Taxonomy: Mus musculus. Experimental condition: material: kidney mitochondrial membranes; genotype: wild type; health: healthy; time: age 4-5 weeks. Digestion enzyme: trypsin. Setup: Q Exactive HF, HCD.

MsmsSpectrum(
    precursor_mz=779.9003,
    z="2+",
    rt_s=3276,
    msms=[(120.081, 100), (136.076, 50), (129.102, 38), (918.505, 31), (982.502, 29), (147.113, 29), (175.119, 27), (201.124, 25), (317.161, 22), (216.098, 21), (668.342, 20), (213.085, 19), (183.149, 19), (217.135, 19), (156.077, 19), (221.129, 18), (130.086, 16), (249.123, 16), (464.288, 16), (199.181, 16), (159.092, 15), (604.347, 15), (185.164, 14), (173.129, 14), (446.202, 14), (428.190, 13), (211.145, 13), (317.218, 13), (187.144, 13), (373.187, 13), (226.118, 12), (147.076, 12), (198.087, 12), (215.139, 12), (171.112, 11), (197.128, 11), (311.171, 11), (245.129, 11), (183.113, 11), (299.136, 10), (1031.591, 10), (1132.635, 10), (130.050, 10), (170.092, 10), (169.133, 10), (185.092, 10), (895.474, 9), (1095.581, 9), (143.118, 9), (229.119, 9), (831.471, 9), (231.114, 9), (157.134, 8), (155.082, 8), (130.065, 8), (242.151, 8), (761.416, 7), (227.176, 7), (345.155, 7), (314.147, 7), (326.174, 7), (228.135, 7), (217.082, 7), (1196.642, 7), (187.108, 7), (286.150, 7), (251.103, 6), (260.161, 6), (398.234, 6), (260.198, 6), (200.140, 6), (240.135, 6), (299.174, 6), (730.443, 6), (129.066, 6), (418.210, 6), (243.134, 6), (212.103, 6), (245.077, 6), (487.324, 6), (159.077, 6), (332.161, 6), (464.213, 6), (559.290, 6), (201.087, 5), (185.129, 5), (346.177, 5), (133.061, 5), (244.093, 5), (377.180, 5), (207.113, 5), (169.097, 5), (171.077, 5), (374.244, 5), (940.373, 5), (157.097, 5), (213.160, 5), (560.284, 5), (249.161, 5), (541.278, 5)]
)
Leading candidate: GGTFTISNLGM(ox)FGIK
Reliability: 99%
Mass error: -0.0 ppm
Intensity explained: 36%
Backbone bonds with an ion: 10 of 14
From protein: Dihydrolipoyllysine-residue acetyltransferase component of pyruvate dehydrogenase complex, mitochondrial (Dlat, Q8BMF4)
Residues: 555-569
Specificity: one end was not made by the enzyme
Stretches of unproven order: G1-T3, N8-L9, G10-M11
Marked peaks:
120.081,Imm-F
129.102,y1-H2O
918.505,y9-CH4SO
982.502,y9
147.113,y1
216.098,b3
668.342,y6
130.086,y1-NH3
464.288,y4
604.347,y6-CH4SO
446.202,b5-H2O
317.218,y3
198.087,b3-H2O
1031.591,y10-CH4SO
1132.635,y11-CH4SO
895.474,y8
1095.581,y10
831.471,y8-CH4SO
345.155,b4-H2O
1196.642,y11
260.198,y2
464.213,b5
559.290,b6-H2O